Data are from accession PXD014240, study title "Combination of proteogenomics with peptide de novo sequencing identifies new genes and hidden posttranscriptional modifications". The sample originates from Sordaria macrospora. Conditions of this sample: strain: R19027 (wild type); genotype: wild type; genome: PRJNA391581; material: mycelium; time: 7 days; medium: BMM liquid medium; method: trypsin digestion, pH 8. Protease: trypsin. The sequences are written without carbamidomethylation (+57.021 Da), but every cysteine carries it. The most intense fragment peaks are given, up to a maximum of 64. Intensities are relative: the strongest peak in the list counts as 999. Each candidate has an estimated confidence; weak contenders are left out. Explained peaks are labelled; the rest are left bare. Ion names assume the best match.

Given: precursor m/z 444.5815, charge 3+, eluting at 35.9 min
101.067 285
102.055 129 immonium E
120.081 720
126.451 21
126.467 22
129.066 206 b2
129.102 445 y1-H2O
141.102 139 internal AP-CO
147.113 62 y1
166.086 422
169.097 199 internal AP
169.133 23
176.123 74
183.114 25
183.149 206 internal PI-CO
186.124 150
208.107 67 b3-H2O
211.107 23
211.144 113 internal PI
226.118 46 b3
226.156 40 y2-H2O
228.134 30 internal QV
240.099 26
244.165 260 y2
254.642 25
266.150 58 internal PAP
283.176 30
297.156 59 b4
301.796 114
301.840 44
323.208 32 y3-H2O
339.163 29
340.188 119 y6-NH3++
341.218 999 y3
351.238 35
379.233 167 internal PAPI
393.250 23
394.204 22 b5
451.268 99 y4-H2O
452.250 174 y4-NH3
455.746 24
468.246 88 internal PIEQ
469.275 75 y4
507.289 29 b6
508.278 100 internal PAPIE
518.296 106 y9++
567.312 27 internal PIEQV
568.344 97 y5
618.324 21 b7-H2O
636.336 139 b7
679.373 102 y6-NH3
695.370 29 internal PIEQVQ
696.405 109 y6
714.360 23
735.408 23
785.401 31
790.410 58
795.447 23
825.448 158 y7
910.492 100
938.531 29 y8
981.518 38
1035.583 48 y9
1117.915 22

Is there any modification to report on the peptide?
No, none to report.

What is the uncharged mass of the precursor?
1330.723 Da, obtained as 3 × (m/z − 1.00728).

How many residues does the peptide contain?
13 residues.

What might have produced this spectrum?
GAPAPIEQVQPPK
Reliability: high

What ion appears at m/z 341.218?
That peak, m/z 341.218, is y3: the last 3 residues (PPK), charge 1+.

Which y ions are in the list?
y1, y2, y3, y4, y5, y6, y7, y8 and y9.

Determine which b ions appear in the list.
b2, b3, b4, b5, b6 and b7.

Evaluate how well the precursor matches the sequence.
m/z (calc) = 444.5821; error = -1.4 ppm.